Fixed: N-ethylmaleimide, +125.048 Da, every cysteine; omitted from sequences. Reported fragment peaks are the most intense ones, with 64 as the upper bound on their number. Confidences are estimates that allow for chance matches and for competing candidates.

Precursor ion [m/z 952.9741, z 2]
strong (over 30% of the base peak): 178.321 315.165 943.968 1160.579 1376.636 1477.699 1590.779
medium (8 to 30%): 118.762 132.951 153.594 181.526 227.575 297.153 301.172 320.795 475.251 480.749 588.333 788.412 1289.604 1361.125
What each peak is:
b3-H2O 297.153
b3 315.165
y4 475.251
y5 588.333
y7 788.412
precursor-H2O++ 943.968
y11 1160.579
y12 1289.604
y13 1376.636
y14 1477.699
y15 1590.779
Assignment: QSVLTSESADVAELAQEK
How sure: highly likely, 90%
Modified residues: none | Formula: C79H133N21O33 | Monoisotopic mass: 1903.9375 Da | Precursor error: -2.0 ppm | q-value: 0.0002 | Taxon: Rhodotorula toruloides

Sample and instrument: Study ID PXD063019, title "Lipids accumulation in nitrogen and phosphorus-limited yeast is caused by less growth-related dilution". Species in the dataset: Yarrowia lipolytica and Rhodotorula toruloides. Sample conditions: strain: IFO0880; material: cells; method: label-free data-dependent acquisition, Orbitrap Fusion Lumos. Digest: trypsin. Spectra were acquired by HCD fragmentation.